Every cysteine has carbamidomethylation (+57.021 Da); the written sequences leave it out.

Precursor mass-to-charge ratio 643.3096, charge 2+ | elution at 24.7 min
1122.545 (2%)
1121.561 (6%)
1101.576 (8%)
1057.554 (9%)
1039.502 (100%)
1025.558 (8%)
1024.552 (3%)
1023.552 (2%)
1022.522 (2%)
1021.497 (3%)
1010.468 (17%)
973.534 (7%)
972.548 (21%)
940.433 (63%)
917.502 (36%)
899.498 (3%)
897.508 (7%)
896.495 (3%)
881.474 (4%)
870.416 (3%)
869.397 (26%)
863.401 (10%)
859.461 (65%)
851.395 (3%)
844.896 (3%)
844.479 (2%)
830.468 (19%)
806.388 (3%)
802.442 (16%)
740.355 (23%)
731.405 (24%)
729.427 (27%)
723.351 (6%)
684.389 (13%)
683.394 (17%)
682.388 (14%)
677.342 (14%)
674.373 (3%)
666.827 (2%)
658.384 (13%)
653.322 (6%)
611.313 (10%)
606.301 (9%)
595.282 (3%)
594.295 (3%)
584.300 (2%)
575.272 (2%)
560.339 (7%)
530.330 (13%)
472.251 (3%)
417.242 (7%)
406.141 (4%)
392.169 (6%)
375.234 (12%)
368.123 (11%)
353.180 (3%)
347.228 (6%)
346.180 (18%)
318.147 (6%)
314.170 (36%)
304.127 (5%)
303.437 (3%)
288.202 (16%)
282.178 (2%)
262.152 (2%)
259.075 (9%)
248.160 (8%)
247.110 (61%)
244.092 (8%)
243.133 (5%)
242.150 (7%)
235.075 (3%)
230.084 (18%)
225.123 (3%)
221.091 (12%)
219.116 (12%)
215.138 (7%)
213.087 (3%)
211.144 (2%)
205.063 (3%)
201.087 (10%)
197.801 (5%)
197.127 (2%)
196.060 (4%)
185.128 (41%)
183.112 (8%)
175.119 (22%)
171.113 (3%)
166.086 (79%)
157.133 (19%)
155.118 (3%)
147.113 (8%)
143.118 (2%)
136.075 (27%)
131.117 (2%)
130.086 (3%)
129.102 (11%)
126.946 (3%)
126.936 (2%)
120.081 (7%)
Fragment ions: 175.119: y1 | 262.152: y2 | 375.234: y3 | 653.322: y5 | 740.355: y6 | 869.397: y7 | 940.433: y8 | 1039.502: y9 | 247.110: b2 | 346.180: b3 | 472.251: y4-H2O | 851.395: y7-H2O | 1021.497: y9-H2O | 1122.545: y10-CH4SO | 183.112: b2-CH4SO | 282.178: b3-CH4SO | 219.116: a2 | 318.147: int M(+15.99)VA | 136.075: Y immonium
Potential peptides:
#1 VM(+15.99)VAESYDISR (99%)
Modifications: oxidation on M2; Molecular formula: C54H88N14O20S; Theoretical neutral mass: 1284.6020 Da; Explained intensity: 33%; Cleavages seen: 8 of 10; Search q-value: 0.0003; From protein: Succinate--CoA ligase [GDP-forming] subunit beta, mitochondrial (SUCLG2, A0A2B4RSK7); Protein positions: 135-145; Species: Stylophora pistillata; Order not shown by the fragments: V1-M2, Y7-D8
Likely interfering peptide: EM(+15.99)FGEATIGCR, 2+, precursor 643.78. Ions: 392.169: y3 | 606.301: y5 | 677.342: y6 | 863.401: y8 | 1010.468: y9

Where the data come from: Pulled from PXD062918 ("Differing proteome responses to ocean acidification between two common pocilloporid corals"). Origin (species): Stylophora pistillata. Tissue lysed in 5% SDS buffer with grinding and sonication, reduced (DTT), alkylated (IAA), ethanol-precipitated, digested with trypsin, C18 SPE desalted; label-free LC-MS/MS on Q Exactive HF (P. damicornis) and Orbitrap Fusion Lumos. Sample details: material: whole body tissue; treatment: seawater pCO2 ~940 ppm; time: 62 days; medium: seawater at 28 C; method: Q Exactive HF, label-free. The protease used was trypsin. Fragmented by HCD.